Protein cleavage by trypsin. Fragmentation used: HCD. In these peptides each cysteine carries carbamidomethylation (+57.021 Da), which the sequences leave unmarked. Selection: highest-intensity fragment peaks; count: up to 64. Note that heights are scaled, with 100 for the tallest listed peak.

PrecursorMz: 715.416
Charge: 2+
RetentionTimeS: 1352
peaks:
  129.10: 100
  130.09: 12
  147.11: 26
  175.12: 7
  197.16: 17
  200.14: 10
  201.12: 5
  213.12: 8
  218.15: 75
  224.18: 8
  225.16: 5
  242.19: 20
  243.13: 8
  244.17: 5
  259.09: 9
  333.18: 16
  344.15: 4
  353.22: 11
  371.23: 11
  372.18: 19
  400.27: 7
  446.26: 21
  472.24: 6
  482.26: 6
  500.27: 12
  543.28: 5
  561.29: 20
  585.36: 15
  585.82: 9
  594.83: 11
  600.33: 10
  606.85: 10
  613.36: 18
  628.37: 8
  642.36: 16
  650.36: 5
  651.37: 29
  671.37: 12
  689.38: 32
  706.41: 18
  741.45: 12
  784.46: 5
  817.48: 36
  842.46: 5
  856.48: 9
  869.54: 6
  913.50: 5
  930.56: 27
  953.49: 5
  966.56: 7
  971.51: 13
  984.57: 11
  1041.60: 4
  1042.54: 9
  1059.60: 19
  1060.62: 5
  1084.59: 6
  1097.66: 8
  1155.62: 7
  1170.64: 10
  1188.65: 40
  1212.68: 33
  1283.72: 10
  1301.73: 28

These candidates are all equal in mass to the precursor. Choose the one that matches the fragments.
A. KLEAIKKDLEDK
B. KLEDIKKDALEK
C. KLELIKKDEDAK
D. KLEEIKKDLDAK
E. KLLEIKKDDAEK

Option: D; peptide: KLEEIKKDLDAK.

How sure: 99%
Fragment annotation:
129.10 y1-H2O
130.09 y1-NH3
147.11 y1
200.14 y2-H2O
201.12 y2-NH3
218.15 y2
224.18 b2-H2O
225.16 b2-NH3
242.19 b2
243.13 int LE
259.09 int EE
333.18 y3
344.15 int DLD
353.22 b3-H2O
371.23 b3
372.18 int LEE
446.26 y4
472.24 int KDLD
482.26 b4-H2O
500.27 b4
543.28 y5-H2O
561.29 y5
585.36 a5
585.82 y10-H2O²⁺
594.83 y10²⁺
606.85 b10²⁺
613.36 b5
642.36 b11²⁺
651.37 y11²⁺
671.37 y6-H2O
689.38 y6
706.41 prec-H2O²⁺
741.45 b6
817.48 y7
869.54 b7
930.56 y8
966.56 b8-H2O
984.57 b8
1041.60 y9-H2O
1059.60 y9
1097.66 b9
1170.64 y10-H2O
1188.65 y10
1212.68 b10
1283.72 b11
1301.73 y11